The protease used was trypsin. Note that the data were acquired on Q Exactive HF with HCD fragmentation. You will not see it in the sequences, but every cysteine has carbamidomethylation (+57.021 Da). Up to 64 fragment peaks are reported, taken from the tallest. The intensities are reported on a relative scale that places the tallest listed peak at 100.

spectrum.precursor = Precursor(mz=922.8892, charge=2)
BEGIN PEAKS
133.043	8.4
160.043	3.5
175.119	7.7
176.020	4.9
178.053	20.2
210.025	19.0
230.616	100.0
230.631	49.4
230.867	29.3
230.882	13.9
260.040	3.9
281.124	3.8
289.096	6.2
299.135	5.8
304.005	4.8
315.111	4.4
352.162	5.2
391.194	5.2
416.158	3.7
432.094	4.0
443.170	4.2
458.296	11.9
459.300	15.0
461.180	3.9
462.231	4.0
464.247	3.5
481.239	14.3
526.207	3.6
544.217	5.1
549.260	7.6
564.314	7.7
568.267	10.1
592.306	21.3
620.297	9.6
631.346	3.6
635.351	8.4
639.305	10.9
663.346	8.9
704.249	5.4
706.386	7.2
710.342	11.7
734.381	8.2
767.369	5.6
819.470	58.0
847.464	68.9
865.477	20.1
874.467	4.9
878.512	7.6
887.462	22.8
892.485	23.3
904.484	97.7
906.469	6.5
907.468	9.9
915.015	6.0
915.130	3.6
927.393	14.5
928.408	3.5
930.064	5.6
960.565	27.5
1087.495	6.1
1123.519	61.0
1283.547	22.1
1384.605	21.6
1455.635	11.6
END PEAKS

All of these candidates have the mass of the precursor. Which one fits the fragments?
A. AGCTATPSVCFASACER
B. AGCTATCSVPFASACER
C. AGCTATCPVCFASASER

C - AGCTATCPVCFASASER. b and y ions matched in the spectrum: 6 for A, 7 for B and 13 for C.

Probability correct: 99%
Annotated peaks:
  133.043 imm(C(cam))
  175.119 y1+
  289.096 b3+
  391.194 y3+
  443.170 b5-H2O+
  461.180 b5+
  462.231 y4+
  544.217 b6-H2O+
  549.260 y5+
  620.297 y6+
  704.249 b7-H2O+
  767.369 y7+
  927.393 y8+
  1123.519 y10+
  1283.547 y11+
  1384.605 y12+
  1455.635 y13+